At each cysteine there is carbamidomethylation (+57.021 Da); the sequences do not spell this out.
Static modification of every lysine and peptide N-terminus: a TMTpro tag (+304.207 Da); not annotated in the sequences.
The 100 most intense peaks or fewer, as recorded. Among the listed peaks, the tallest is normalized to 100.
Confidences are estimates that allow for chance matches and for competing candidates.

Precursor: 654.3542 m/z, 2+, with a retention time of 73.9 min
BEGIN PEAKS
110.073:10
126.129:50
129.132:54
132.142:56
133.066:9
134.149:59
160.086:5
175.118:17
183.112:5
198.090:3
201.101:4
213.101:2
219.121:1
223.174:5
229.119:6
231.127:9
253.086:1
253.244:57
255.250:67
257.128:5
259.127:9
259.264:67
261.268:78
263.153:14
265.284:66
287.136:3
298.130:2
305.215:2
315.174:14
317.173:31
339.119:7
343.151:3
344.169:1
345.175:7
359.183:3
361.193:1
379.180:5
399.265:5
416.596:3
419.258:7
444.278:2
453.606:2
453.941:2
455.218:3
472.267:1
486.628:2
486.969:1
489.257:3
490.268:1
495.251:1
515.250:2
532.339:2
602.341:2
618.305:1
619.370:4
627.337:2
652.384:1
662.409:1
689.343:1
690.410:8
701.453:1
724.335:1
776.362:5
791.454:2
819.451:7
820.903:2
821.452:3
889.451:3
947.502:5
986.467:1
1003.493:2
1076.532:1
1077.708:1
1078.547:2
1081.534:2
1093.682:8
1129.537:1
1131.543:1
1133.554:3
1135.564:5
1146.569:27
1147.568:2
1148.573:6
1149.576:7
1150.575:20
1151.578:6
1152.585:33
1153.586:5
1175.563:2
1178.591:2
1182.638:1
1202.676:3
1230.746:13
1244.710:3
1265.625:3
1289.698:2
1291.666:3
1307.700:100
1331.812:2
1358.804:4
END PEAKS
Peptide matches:
- NLSAEQWR (fairly high)
Molecular formula: C51[13C]7H91N15[15N]2O17; Theoretical neutral mass: 1306.6954 Da; Bonds covered: 7 of 7
Assigned peaks: 175.118 (y1), 361.193 (y2), 489.257 (y3), 618.305 (y4), 689.343 (y5), 345.175 (y5++), 776.362 (y6), 889.451 (y7), 419.258 (b1), 532.339 (b2), 619.370 (b3), 690.410 (b4), 819.451 (b5), 947.502 (b6), 344.169 (y2-NH3), 602.341 (b3-NH3), 791.454 (a5), 1307.700 (p), 305.215 (intact tag), 126.129 (reporter), 129.132 (reporter), 132.142 (reporter), 134.149 (reporter)

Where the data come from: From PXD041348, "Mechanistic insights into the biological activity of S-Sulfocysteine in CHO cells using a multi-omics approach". The material is from Cricetulus griseus. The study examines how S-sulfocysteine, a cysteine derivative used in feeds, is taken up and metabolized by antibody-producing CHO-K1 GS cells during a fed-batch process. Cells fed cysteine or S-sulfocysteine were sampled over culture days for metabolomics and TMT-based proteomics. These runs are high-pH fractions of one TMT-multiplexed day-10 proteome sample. Experimental condition: run type: fraction series; strain: CHO-K1 GS; material: cells; extract: tryptic peptides, high pH reversed-phase fraction; fraction: fraction 3. Enzymatic digestion was performed using trypsin. Mass spectrometer used: timsTOF Pro.